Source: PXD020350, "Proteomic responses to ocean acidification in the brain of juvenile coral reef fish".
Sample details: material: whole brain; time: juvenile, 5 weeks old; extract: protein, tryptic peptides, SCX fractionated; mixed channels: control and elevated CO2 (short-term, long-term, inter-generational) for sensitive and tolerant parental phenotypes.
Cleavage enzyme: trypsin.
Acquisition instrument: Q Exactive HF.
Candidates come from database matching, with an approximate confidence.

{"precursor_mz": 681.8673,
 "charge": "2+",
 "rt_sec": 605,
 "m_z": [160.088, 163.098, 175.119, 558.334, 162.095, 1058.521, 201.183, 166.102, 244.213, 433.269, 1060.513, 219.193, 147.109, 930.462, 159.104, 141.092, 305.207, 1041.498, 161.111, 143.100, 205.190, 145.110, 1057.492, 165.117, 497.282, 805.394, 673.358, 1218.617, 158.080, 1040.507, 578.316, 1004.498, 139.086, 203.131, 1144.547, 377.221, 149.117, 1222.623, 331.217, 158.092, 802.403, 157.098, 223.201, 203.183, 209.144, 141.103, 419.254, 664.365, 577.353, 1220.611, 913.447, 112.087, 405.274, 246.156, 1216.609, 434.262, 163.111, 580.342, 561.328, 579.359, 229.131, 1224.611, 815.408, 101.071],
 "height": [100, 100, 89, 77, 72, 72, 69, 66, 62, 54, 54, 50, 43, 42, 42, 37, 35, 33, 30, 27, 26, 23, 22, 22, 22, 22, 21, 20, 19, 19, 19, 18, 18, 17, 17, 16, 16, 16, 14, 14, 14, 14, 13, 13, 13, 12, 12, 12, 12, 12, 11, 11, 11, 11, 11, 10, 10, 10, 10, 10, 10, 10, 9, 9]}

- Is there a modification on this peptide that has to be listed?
  Modified: yes (an iTRAQ 8-plex tag on the N-terminus).

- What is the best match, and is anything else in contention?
  (itraq8)-QQEDAQLAR
Reliability: very strong

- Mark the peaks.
  immonium Q (101.07) | immonium R-NH3 (112.09) | y1-NH3 (158.09) | y1 (175.12) | y2-NH3 (229.13) | y2 (246.16) | a1 (405.27) | b1 (433.27) | y5 (558.33) | b2 (561.33) | y6 (673.36) | y7 (802.40) | b4 (805.39) | y8-NH3 (913.45) | y8 (930.46) | b6 (1004.50)

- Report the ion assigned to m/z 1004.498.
  Ion b6 is the peak at m/z 1004.498: the first 6 residues (QQEDAQ), charge 1+.

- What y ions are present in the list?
  y1, y2, y5, y6, y7 and y8.